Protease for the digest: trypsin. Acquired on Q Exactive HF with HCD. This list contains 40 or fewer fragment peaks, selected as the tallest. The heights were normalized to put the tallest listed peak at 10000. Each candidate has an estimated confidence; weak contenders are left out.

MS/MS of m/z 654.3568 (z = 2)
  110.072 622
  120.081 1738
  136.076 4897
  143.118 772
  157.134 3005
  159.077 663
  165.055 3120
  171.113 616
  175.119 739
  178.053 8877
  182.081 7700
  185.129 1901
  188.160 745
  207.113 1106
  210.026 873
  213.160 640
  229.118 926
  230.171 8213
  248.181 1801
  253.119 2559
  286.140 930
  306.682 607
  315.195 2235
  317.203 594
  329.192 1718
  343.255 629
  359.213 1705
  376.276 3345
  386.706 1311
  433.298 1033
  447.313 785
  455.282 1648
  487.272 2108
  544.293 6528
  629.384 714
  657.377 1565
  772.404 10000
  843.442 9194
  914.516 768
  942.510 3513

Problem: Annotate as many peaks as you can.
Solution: {"182.081": "y1 +Y", "253.119": "y2 +A", "359.213": "b1 +(+229.16)-E", "487.272": "b2 +Q", "544.293": "b3 +G", "657.377": "b4 +I", "772.404": "b5 +D", "843.442": "b6 +A", "942.510": "b7 +V", "629.384": "a4", "914.516": "a7", "143.118": "GI-CO internal", "157.134": "LA-CO internal", "171.113": "GI internal", "185.129": "LA internal", "213.160": "VL internal", "229.118": "ID internal", "286.140": "GID internal", "136.076": "imm(Y)", "230.171": "whole tag"}

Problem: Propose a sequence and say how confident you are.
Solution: (+229.16)-EQGIDAVLAY (0.99)

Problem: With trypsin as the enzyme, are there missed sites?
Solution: There are none.

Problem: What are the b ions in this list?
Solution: b1, b2, b3, b4, b5, b6 and b7.